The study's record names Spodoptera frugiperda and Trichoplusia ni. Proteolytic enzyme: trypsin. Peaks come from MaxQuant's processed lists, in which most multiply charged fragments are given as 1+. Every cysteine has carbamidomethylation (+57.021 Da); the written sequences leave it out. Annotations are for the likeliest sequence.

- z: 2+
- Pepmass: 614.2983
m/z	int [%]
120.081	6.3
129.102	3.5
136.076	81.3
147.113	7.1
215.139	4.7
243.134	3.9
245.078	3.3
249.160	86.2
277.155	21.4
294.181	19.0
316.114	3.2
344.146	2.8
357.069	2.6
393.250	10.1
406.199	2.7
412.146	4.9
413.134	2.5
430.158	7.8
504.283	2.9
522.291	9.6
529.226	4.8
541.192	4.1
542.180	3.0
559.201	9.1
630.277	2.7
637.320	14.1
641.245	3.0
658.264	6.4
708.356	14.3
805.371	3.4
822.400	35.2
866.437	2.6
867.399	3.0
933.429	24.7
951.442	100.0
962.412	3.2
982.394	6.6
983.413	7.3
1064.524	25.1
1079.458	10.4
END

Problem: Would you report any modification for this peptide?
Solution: Modifications to report: none.

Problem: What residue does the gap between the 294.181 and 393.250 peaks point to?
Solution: The gap equals 99.069 and corresponds to valine (V), which has a residue mass of 99.068.

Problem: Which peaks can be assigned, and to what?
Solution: 147.113 -> y1 +K; 294.181 -> y2 +F; 393.250 -> y3 +V; 522.291 -> y4 +E; 637.320 -> y5 +D; 708.356 -> y6 +A; 822.400 -> y7 +N; 951.442 -> y8 +E; 1064.524 -> y9 +L; 277.155 -> b2 +YL; 406.199 -> b3 +E; 129.102 -> y1-H2O; 504.283 -> y4-H2O; 805.371 -> y7-NH3; 933.429 -> y8-H2O; 249.160 -> a2; 215.139 -> int. LE-CO; 243.134 -> int. LE; 245.078 -> int. DE; 316.114 -> int. ADE; 344.146 -> int. DEV; 430.158 -> int. ENAD; 120.081 -> imm(F); 136.076 -> imm(Y)

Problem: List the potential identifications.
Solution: YLENADEVFK
Assignment confidence: 0.99

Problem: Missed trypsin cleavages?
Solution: None present.

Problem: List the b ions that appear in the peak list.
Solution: b2 and b3.

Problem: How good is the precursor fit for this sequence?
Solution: That is an error of +0.1 ppm, since the calculated m/z is 614.2982.